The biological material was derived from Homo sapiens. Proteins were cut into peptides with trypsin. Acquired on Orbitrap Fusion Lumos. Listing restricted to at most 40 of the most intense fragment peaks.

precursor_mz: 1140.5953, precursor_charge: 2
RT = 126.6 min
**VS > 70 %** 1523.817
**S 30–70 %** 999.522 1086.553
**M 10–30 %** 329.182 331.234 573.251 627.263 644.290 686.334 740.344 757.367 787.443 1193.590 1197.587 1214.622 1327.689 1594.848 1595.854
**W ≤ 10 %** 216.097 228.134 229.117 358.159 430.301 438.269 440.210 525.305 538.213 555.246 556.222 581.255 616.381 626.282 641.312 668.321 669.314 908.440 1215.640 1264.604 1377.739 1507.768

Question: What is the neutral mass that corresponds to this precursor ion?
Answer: The calculation (m/z − 1.00728) × 2 returns 2279.176 Da.

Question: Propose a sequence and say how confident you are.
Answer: LDETNLAPVLQSPDGNWVALK, confident

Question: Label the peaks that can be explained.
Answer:
1523.817	y14
999.522	y9
1086.553	y10
1595.854	y15 13C
573.251	b5
1327.689	y12
1594.848	y15
787.443	y7
740.344	b7-NH3
757.367	b7
331.234	y3
329.182	int TNL
686.334	b6
1197.587	y11-NH3
1214.622	y11
229.117	b2
430.301	y4
556.222	b5-NH3
438.269	int PVLQ
216.097	int TN
616.381	y5
228.134	int NL
669.314	b6-NH3
358.159	b3
525.305	int PVLQS
668.321	b6-H2O

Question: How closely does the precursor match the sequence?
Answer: Compared with the calculated m/z (1140.5972), the error amounts to -1.6 ppm.